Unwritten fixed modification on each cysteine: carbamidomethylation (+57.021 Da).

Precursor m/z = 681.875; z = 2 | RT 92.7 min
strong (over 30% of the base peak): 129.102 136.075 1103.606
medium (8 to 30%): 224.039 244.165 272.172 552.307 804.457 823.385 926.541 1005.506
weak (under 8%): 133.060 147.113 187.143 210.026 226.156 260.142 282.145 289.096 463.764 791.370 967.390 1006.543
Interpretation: MKPTTPLGYVQK (90%)
Modifications: none
Monoisotopic mass: 1361.7377 Da
Backbone bonds with an ion: 3 of 11
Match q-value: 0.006
Protein match: Tsi6 domain-containing protein (PP_3102, Q88I97)
Location: 1-12
Organism: Pseudomonas putida
Measured neutral mass: 1361.735 Da
Order taken from the database: M1-K2, P3-T5, P6-Q11
Assignments:
* 147.113 = y1
* 804.457 = y7
* 1103.606 = y10
* 552.307 = y10++
* 260.142 = b2
* 129.102 = y1-H2O
* 136.075 = immonium Y

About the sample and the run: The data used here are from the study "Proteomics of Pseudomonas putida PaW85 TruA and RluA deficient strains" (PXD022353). The sample material stems from Pseudomonas putida KT2440. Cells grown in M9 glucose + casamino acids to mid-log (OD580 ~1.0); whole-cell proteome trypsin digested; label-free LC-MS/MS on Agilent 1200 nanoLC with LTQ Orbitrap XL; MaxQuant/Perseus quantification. Sample details: strain: PaW85 (KT2440 isogenic); material: whole cells; genotype: truA deletion; medium: M9 glucose + casamino acids; time: mid-log phase. Proteins were cut into peptides with trypsin. The experiment used LTQ Orbitrap XL as its mass spectrometer.